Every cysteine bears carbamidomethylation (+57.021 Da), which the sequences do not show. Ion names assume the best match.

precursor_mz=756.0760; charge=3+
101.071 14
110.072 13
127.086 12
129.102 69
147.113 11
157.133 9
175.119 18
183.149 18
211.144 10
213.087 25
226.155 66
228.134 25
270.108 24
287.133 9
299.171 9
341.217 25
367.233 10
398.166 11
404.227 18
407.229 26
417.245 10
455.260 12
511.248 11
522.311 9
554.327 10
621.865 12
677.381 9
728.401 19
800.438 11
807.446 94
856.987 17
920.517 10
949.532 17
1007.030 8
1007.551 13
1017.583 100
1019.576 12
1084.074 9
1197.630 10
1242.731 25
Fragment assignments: 175.119 [y1], 522.311 [y4], 807.446 [y7], 404.227 [y7(2+)], 920.517 [y8], 1017.583 [y9], 1242.731 [y11], 621.865 [y11(2+)], 800.438 [y14(2+)], 856.987 [y15(2+)], 949.532 [y17(2+)], 1007.030 [y18(2+)], 1084.074 [y20(2+)], 677.381 [y12-18(2+)], 129.102 [a2], 226.155 [a3], 183.149 [internal PL-28], 211.144 [internal PL], 213.087 [internal PD], 270.108 [internal GPD], 299.171 [internal GQL], 341.217 [internal QLV], 398.166 [internal PDGQ], 511.248 [internal PDGQL], 101.071 [Imm-Q], 110.072 [Imm-H]
Putative peptide: VGPDGQLVEEPKPLPTSPHLR
Confidence: firm, 99%
Precursor mass error: -2.5 ppm
Explained intensity: 78%
Bond coverage: 11 of 20
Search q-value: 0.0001
Species: Neurospora crassa
Order not fixed by the main ion series: G2-P3, G5-Q6, V8-E10, P11-K12, P15-S17, P18-L20

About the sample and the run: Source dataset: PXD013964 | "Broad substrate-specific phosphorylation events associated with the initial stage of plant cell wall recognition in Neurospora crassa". Taxon: Neurospora crassa. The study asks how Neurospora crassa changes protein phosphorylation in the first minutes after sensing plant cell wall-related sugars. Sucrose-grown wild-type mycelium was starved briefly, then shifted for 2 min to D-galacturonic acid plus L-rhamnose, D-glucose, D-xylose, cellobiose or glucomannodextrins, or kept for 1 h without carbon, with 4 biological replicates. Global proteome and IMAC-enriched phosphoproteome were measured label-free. The sample: strain: FGSC 2489; genotype: wild type; medium: Vogel's salts, pre-grown on 2% sucrose; treatment: glucomannodextrins; dose: 2 mM; time: 2 minute. The peptides come from proteins digested with trypsin. Acquired on Q Exactive.